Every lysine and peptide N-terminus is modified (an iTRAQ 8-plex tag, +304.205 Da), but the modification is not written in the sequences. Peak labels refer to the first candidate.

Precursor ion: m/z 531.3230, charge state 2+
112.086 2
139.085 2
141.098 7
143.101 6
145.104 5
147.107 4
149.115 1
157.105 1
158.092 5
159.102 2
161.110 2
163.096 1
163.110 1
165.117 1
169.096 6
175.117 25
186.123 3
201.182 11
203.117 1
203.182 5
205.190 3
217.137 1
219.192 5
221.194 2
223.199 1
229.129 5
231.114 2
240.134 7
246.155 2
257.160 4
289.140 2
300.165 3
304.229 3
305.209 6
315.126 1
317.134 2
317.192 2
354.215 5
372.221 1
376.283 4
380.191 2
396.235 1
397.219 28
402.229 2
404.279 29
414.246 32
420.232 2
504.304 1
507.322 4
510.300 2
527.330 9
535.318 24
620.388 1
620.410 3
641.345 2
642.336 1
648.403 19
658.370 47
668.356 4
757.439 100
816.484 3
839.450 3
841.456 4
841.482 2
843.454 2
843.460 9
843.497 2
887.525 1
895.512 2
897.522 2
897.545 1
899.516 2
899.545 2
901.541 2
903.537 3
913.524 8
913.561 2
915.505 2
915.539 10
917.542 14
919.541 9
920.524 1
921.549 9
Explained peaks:
y1	175.117
y2	246.155
y3	317.192
y4	414.246
y5	527.330
y6	658.370
b1	404.279
b2	535.318
b3	648.403
b5	816.484
b6	887.525
y1-NH3	158.092
y2-NH3	229.129
y3-NH3	300.165
y4-H2O	396.235
y4-NH3	397.219
y5-NH3	510.300
y6-NH3	641.345
a1	376.283
a2	507.322
a3	620.410
internal PA	169.096
internal PAA	240.134
imm(R-NH3)	112.086
cleaved tag	305.209
Potential peptides:
#1 VMIPAAR - high
Modifications: only the fixed ones; Chemical formula: C40[13C]7H84N13[15N]O11S; Mass error: -5.2 ppm; Explained intensity: 49%; Bonds covered: 6 of 6; Protein: Monovalent cation/H+ antiporter subunit D (TEU_01985, A0A097QRU6); Location: 506-512; Order not shown by the fragments: none

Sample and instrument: Organism of origin: Thermococcus eurythermalis. The sample: strain: A501; material: cells; medium: Thermococcales rich medium; genome: CP008887-CP008888. Protease used: trypsin. Spectrometer: TripleTOF 5600.